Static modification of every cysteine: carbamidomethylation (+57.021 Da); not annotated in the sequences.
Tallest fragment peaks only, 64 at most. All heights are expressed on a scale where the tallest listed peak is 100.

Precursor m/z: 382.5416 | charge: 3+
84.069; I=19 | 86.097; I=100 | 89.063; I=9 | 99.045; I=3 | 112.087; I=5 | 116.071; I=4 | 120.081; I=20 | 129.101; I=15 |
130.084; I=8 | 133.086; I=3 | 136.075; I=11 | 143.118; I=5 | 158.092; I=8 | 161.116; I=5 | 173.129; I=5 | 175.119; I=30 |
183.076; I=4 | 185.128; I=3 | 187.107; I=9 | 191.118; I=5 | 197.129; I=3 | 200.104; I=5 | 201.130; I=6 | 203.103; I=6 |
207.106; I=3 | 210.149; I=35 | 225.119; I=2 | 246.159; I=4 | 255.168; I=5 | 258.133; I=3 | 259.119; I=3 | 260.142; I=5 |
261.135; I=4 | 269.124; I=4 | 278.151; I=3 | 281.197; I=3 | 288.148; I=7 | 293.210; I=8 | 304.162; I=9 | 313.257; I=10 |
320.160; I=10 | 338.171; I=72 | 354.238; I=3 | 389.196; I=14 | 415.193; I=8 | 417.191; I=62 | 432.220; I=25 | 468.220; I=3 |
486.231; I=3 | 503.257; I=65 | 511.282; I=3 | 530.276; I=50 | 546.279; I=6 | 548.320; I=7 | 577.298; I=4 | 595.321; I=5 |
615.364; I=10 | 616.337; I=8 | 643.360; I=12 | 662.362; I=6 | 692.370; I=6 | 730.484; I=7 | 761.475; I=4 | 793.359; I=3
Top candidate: RMELLAQER, 50%; or RMEILAQER, 50%
Peak identities (top candidate): 86.097 is imm L/I, 112.087 is imm R-NH3, 158.092 is y1-NH3, 175.119 is y1, 185.128 is int LA, 200.104 is int AQ, 288.148 is b2, 304.162 is y2, 389.196 is a3, 415.193 is y3-NH3, 417.191 is b3, 432.220 is y3, 486.231 is y4-NH3, 503.257 is y4, 530.276 is b4, 615.364 is a5, 616.337 is y5, 643.360 is b5

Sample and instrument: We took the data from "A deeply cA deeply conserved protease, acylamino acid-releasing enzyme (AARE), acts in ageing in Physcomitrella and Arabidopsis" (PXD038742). Sample conditions: organism: Physcomitrella patens. Proteins were digested with trypsin. The experiment used Q Exactive as its mass spectrometer.